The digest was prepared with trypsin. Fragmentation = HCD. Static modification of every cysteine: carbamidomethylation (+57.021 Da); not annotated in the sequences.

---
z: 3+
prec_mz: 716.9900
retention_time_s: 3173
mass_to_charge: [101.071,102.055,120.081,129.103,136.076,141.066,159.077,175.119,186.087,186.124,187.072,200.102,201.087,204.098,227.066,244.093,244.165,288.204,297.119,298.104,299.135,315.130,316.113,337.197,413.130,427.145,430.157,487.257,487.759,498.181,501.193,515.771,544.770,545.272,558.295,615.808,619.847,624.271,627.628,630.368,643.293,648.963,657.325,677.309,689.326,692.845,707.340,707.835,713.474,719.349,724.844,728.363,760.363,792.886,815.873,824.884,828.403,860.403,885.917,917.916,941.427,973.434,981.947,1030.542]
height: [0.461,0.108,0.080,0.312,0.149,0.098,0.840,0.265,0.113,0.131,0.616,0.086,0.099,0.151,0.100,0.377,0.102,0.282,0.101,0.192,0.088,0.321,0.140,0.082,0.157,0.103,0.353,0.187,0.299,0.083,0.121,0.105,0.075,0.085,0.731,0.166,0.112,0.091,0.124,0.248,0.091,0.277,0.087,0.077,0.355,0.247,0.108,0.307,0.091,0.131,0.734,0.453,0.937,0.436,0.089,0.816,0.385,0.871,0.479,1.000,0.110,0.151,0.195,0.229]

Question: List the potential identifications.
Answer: DAQDAEAAM[+15.9949]DGAELDGRELR
Reliability: almost certain

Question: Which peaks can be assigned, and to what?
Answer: Imm-Q at 101.071 | Imm-E at 102.055 | a2 at 159.077 | y1 at 175.119 | b2 at 187.072 | internal-AQ at 200.102 | internal-AE at 201.087 | internal-QD at 244.093 | y2 at 288.204 | b3-H2O at 297.119 | b3-NH3 at 298.104 | b3 at 315.130 | internal-DAE at 316.113 | b4-NH3 at 413.130 | b4 at 430.157 | b5 at 501.193 | y10^2 at 558.295 | y11^2 at 615.808 | y5 at 630.368 | y12-CH4SO^2 at 657.325 | y12^2 at 689.326 | y13-CH4SO^2 at 692.845 | y13^2 at 724.844 | y6-NH3 at 728.363 | y14^2 at 760.363 | y15-CH4SO^2 at 792.886 | y15-H2O^2 at 815.873 | y15^2 at 824.884 | y16-CH4SO^2 at 828.403 | y16^2 at 860.403 | y17-CH4SO^2 at 885.917 | y17^2 at 917.916 | y18-NH3^2 at 973.434 | y18^2 at 981.947

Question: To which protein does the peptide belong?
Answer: Serine/arginine-rich splicing factor 8 (SRSF8, Q9BRL6), residues 67 to 86.

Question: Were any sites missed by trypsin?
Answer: Uncut after R17; total 1.

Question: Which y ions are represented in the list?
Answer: y1, y2, y5, y10, y11, y12, y13, y14, y15, y16, y17 and y18.